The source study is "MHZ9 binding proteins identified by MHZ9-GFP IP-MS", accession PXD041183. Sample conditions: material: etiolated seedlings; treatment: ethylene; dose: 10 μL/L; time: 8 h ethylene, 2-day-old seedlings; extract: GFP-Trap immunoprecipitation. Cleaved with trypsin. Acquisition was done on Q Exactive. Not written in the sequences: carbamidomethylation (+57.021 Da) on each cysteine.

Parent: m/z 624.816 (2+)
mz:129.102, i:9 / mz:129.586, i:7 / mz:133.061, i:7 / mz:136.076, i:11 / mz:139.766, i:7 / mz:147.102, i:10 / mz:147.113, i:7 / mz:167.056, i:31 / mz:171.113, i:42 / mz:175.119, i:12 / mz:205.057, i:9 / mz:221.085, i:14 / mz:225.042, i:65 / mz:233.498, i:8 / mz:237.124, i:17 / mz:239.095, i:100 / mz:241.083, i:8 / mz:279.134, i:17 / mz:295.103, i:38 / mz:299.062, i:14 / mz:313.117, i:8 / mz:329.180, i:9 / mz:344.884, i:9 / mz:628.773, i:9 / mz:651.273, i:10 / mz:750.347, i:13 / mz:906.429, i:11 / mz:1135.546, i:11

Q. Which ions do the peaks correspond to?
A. 147.113 [y1 +K]; 651.273 [y5]; 750.347 [y6 +V]; 906.429 [y8 +GV]; 1135.546 [y11 +GAT]; 171.113 [b2 +IG]; 129.102 [y1-H2O]

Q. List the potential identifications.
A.
1) IGATGVVSQECK (confidence 99%)

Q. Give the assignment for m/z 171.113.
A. That's b2 at m/z 171.113, in other words the first 2 residues (IG), charge 1+.

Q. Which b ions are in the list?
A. b2.

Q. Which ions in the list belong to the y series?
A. y1, y5, y6, y8 and y11.